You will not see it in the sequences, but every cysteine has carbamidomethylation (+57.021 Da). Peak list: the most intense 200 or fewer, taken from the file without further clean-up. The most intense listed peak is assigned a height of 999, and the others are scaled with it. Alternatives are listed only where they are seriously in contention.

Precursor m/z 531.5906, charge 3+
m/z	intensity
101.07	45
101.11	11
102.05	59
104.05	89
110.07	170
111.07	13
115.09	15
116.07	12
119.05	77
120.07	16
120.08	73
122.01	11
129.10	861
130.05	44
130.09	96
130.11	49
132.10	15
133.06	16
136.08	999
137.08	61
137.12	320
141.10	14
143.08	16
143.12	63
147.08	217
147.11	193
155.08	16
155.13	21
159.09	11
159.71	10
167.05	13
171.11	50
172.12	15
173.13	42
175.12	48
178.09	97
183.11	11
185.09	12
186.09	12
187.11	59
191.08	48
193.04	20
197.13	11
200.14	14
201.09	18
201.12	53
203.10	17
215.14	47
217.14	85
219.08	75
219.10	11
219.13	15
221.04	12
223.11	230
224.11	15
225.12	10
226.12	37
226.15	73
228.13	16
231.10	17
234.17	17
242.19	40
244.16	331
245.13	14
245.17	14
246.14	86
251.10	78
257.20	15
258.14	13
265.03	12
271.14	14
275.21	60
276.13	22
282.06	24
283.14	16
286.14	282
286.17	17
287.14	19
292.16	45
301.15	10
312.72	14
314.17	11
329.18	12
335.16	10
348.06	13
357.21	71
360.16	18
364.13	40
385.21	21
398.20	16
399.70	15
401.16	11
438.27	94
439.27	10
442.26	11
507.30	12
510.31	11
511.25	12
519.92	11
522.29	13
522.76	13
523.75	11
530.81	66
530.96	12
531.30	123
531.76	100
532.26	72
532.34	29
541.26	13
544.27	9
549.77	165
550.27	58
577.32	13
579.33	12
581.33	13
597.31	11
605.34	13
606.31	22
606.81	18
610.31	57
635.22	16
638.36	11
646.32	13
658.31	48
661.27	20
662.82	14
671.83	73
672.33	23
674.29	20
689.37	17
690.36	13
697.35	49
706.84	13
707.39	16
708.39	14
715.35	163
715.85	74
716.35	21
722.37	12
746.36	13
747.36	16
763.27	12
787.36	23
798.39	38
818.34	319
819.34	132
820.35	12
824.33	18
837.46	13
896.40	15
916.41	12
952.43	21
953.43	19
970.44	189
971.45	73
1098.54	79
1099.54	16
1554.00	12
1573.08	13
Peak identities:
101.11  Imm-K
104.05  Imm-M
129.10  y1-H2O
130.09  y1-NH3
130.11  y1-H2O iso1
136.08  Imm-Y
137.08  Imm-Y iso1
147.11  y1
223.11  a2
224.11  a2 iso1
251.10  b2
257.20  y2-H2O
275.21  y2
301.15  int. KGD
364.13  b3-H2O
399.70  y7^2
438.27  y3
439.27  y3 iso1
541.26  y10-NH3^2
549.77  y10^2
550.27  y10^2 iso1
597.31  y11-H2O^2
606.31  y11^2
606.81  y11^2 iso1
610.31  y5
671.83  y12^2
672.33  y12^2 iso1
697.35  y6
706.84  y13-NH3^2
715.35  y13^2
715.85  y13^2 iso1
716.35  y13^2 iso2
798.39  y7
896.40  y8-NH3
952.43  y9-H2O
953.43  y9-H2O iso1
970.44  y9
971.45  y9 iso1
1098.54  y10
1099.54  y10 iso1
Interpretation: YSMIKGDTSGDYKK (firm, 99%)
Elemental formula: C69H109N17O24S | Monoisotopic mass: 1591.7552 Da | Bonds covered: 11 of 13 | Protein's organism: Homo sapiens | Observed mass: 1591.750 Da

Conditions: Organism: Homo sapiens. Sample details: material: cell lysate; method: SILAC, Q Exactive; silac pair: MCF-10A vs MCF-7. Spectra were acquired by HCD fragmentation.